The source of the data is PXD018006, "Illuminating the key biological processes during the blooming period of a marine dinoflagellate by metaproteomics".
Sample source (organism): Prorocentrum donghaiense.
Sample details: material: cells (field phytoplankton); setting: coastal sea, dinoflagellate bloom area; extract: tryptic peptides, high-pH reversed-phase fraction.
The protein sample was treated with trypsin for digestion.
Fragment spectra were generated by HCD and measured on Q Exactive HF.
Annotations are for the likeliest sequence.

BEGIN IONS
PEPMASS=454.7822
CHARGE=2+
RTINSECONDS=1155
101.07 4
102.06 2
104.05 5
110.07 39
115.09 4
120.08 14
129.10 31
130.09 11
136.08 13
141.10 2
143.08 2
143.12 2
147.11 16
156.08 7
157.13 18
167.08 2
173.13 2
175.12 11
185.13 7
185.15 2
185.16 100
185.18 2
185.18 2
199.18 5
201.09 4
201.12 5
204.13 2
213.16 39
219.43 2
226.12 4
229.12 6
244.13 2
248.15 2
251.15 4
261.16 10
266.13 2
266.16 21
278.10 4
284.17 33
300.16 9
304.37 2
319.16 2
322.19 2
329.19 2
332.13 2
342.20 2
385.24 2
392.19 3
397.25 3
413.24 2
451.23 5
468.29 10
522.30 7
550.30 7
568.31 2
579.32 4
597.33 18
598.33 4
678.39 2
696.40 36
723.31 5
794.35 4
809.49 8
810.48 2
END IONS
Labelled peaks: 147.11 y1, 284.17 y2, 397.25 y3, 468.29 y4, 597.33 y5, 696.40 y6, 809.49 y7, 213.16 b2, 129.10 y1-H2O, 130.09 y1-NH3, 266.16 y2-H2O, 579.32 y5-H2O, 678.39 y6-H2O, 185.16 a2, 157.13 AI-CO internal, 185.13 AI internal, 201.09 EA internal, 201.12 VE-CO internal, 229.12 VE internal, 251.15 IH internal, 300.16 VEA internal, 322.19 AIH internal, 342.20 LVE internal, 413.24 LVEA internal, 451.23 EAIH internal, 102.06 immonium E, 110.07 immonium H
First choice: VLVEAIHK, 0.99
Calculated mass: 907.5491 Da
Precursor mass error: +0.8 ppm
Bond coverage: 7 of 7
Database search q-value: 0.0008